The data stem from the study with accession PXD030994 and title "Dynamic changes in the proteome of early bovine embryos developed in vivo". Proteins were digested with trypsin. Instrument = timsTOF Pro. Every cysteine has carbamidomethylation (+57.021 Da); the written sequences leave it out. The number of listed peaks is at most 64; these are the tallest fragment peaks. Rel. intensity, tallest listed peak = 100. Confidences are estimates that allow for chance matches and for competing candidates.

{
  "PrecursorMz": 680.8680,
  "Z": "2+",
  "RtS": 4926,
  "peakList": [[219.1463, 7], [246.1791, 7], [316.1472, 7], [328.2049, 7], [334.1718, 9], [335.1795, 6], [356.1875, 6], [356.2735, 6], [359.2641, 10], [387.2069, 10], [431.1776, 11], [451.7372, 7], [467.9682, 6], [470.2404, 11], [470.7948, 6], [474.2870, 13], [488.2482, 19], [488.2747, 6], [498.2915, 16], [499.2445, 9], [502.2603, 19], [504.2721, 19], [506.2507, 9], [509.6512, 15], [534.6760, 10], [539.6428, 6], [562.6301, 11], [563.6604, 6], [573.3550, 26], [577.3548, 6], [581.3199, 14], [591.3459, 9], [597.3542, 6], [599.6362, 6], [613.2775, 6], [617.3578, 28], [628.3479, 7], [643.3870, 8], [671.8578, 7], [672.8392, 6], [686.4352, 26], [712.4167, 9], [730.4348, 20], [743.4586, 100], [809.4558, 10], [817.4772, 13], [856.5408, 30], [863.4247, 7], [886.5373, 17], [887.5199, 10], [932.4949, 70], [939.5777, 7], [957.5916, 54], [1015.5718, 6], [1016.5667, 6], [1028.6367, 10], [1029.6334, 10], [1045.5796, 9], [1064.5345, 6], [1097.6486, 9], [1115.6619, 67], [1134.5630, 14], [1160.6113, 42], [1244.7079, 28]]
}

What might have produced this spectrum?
{"SLDLDSIITEVR": "99%"}

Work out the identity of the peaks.
316.1472 = b3 | 504.2721 = y4 | 613.2775 = b6-H2O | 617.3578 = y5 | 628.3479 = y11-H2O++ | 671.8578 = prec-H2O++ | 730.4348 = y6 | 817.4772 = y7 | 932.4949 = y8 | 1045.5796 = y9 | 1160.6113 = y10
Further peaks fit a co-eluting peptide: VFSATLGLVDIVK (2+), giving 246.1791 = y2 | 334.1718 = b3 | 359.2641 = y3 | 474.2870 = y4 | 573.3550 = y5 | 686.4352 = y6 | 743.4586 = y7 | 856.5408 = y8 | 957.5916 = y9 | 1115.6619 = y11